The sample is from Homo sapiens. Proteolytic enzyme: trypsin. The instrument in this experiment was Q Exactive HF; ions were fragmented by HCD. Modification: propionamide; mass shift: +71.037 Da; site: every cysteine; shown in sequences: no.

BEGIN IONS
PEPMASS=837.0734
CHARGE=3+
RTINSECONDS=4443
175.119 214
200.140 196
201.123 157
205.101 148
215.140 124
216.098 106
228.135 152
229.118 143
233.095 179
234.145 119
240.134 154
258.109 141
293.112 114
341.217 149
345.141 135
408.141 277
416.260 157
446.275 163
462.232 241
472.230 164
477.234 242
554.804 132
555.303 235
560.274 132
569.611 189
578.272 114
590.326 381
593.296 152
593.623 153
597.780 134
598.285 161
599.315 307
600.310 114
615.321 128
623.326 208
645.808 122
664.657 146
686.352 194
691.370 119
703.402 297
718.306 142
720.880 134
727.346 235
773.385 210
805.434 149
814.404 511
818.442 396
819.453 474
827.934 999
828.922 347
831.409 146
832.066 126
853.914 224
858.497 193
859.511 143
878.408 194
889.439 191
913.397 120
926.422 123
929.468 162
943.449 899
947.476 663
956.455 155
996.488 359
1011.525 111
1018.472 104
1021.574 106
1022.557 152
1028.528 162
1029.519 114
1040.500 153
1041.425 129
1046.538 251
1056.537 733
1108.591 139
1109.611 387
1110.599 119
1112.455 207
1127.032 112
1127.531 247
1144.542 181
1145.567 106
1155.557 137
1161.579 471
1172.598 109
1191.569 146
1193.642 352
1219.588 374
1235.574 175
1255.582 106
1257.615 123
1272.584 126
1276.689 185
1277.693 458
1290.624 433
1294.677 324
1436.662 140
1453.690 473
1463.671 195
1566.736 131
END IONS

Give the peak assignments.
234.145 y2 +SK
462.232 y4 +NN
590.326 y5 +K
703.402 y6 +L
818.442 y7 +D
947.476 y8 +E
1046.538 y9 +V
1161.579 y10 +D
1290.624 y11 +E
645.808 y11^2+
1453.690 y12 +Y
727.346 y12^2+
1127.032 y19^2+
599.315 b5
686.352 b6 +S
814.404 b7 +Q
943.449 b8 +E
472.230 b8^2+
1056.537 b9 +I
1219.588 b10 +Y
1463.671 b12 +ED
929.468 y8-H2O
1028.528 y9-H2O
1029.519 y9-NH3
1144.542 y10-NH3
1436.662 y12-NH3
996.488 y17-H2O^2+
240.134 b2-NH3
926.422 b8-NH3
831.409 precursor-NH3^3+
201.123 internal VE-CO
216.098 internal SQ
229.118 internal VE
258.109 internal QE
293.112 internal YE
345.141 internal SQE
408.141 internal YED
1127.531 y19^2+ iso1

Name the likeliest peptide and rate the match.
KQENVSQEIYEDVEDLKNNSK
Probability correct: 0.99

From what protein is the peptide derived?
Cilia- and flagella-associated protein 97 (CFAP97, Q9P2B7), residues 283 to 303.

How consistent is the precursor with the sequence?
Since the calculated m/z is 837.0733, the error works out to +0.2 ppm.

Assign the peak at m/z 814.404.
That peak, m/z 814.404, is b7: the first 7 residues (KQENVSQ), charge 1+.

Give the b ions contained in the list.
b5, b6, b7, b8, b9, b10 and b12.